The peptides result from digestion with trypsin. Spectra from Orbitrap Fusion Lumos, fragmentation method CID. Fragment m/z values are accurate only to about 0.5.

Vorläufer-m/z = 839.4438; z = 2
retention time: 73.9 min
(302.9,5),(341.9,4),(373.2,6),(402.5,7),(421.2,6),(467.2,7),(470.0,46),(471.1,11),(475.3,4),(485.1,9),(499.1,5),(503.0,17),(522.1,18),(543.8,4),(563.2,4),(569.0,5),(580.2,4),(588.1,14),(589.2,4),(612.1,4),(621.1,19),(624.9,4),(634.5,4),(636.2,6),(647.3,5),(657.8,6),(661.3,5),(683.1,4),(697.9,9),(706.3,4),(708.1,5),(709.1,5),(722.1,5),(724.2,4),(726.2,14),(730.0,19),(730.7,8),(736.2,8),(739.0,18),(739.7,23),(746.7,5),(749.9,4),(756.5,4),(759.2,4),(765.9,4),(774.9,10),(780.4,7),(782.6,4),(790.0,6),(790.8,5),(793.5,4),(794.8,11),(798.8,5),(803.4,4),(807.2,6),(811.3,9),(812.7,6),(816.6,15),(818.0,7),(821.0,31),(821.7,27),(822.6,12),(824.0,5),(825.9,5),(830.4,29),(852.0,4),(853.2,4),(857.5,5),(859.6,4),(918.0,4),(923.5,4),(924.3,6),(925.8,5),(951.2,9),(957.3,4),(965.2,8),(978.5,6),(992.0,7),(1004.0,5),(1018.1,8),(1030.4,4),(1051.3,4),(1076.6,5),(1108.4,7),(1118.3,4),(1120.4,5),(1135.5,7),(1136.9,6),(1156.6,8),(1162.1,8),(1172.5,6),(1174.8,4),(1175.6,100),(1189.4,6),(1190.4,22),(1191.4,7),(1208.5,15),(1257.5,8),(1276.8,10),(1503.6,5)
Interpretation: SLSNTPLQTDVTFVR 99%
PTMs: none; Molecular formula: C73H120N20O25; Mass error: -0.2 ppm; Intensity explained: 30%; Bond coverage: 8 of 14; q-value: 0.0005
Assignments: 421.2 y3, 485.1 b5-H2O, 503.0 b5, 522.1 y4, 588.1 y10++, 621.1 y5, 736.2 y6, 739.7 y13++, 830.4 prec-H2O++, 924.3 b9-H2O, 965.2 y8, 1175.6 y10, 1257.5 b12, 1503.6 b14